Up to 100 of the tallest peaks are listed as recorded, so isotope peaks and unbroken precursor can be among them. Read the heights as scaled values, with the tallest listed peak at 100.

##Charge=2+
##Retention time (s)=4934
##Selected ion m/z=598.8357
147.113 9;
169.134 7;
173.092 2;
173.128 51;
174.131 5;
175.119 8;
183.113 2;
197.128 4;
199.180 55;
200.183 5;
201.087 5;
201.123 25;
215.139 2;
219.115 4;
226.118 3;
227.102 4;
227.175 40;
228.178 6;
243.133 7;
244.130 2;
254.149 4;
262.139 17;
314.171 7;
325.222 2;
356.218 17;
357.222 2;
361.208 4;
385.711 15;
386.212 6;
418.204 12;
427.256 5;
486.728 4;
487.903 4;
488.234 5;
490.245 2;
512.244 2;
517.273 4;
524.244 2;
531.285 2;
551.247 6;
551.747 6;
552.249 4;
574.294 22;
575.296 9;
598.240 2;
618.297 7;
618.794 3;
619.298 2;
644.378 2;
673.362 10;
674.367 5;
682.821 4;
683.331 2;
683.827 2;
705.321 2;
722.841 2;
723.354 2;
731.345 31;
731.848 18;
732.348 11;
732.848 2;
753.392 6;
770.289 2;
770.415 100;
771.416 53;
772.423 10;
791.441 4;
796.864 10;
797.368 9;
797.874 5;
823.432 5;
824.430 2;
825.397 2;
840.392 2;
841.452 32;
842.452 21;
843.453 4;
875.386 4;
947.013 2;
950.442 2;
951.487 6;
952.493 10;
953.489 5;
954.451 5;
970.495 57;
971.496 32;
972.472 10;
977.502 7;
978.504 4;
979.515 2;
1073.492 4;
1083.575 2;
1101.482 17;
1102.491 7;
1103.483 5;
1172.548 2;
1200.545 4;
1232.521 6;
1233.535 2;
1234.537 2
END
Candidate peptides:
1) LLEAPVGVGGER (0.99)
Modified residues: none | Molecular formula: C52H89N15O17 | Calculated mass: 1195.6561 Da | Mass error: +0.6 ppm | Share of listed intensity explained: 59% | Cleavages seen: 9 of 11 | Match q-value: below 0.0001 | Residues whose order the peaks leave open: G9-E11
Peak identities: int(PV-CO) at 169.134, int(EA-CO) at 173.092, y1 at 175.119, int(PV) at 197.128, a2 at 199.180, a2 isotope at 200.183, int(EA) at 201.087, int(LE-CO) at 215.139, b2 at 227.175, b2 isotope at 228.178, int(LE) at 243.133, int(PVG) at 254.149, int(LEA) at 314.171, b3 at 356.218, b3 isotope at 357.222, y8++ at 385.711, y8++ isotope at 386.212, y4 at 418.204, b4 at 427.256, y5 at 517.273, y6 at 574.294, y6 isotope at 575.296, y7 at 673.362, y7 isotope at 674.367, y8-NH3 at 753.392, y8 at 770.415, y8 isotope at 771.416, y8 2nd isotope at 772.423, y9 at 841.452, y9 isotope at 842.452, y9 2nd isotope at 843.453, y10 at 970.495, y10 isotope at 971.496, y11 at 1083.575

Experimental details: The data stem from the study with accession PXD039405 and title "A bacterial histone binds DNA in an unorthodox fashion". Sample conditions: organism: Bdellovibrio bacteriovorus; material: cells; extract: whole cell extract; method: Q Exactive, HCD, 120 min gradient. Protease for the digest: trypsin. Which fragmentation method? HCD.